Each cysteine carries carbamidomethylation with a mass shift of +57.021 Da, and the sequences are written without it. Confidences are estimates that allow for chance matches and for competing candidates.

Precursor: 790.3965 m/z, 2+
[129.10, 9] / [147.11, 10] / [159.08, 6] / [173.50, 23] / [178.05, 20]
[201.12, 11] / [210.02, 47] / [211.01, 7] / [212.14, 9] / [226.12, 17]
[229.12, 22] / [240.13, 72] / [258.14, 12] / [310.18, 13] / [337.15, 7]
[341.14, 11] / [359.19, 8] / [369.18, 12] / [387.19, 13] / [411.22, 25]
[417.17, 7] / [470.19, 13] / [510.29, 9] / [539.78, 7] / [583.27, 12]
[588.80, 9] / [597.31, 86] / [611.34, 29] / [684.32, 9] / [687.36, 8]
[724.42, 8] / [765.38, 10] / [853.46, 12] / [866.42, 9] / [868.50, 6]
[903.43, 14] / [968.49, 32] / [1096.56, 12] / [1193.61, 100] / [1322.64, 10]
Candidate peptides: {"GTVEPQDEITVTYK": "99%"}
Modifications: none
Formula: C69H110N16O26
Calculated mass: 1578.7777 Da
Precursor mass error: +0.5 ppm
Intensity explained: 78%
Backbone bonds with an ion: 12 of 13
Protein match: Calcium uniporter regulatory subunit MCUb, mitochondrial (Mcub, Q810S1)
Position in protein: 61-74
Precursor neutral mass: 1578.778 Da
Termini: one end was not made by the enzyme
What each peak is: 147.11 -> y1 | 310.18 -> y2 | 411.22 -> y3 | 510.29 -> y4 | 611.34 -> y5 | 724.42 -> y6 | 853.46 -> y7 | 968.49 -> y8 | 1096.56 -> y9 | 1193.61 -> y10 | 597.31 -> y10²⁺ | 1322.64 -> y11 | 159.08 -> b2 | 258.14 -> b3 | 387.19 -> b4 | 129.10 -> y1-H2O | 539.78 -> y9-H2O²⁺ | 588.80 -> y10-NH3²⁺ | 240.13 -> b3-H2O | 369.18 -> b4-H2O | 359.19 -> a4 | 201.12 -> int TV | 226.12 -> int PQ | 229.12 -> int VE | 341.14 -> int PQD | 470.19 -> int EPQD | 583.27 -> int PQDEI | 684.32 -> int PQDEIT

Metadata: Sample species: Mus musculus. The protein sample was treated with trypsin for digestion. The fragmentation method was HCD, and the measurements were made on Orbitrap Fusion Lumos.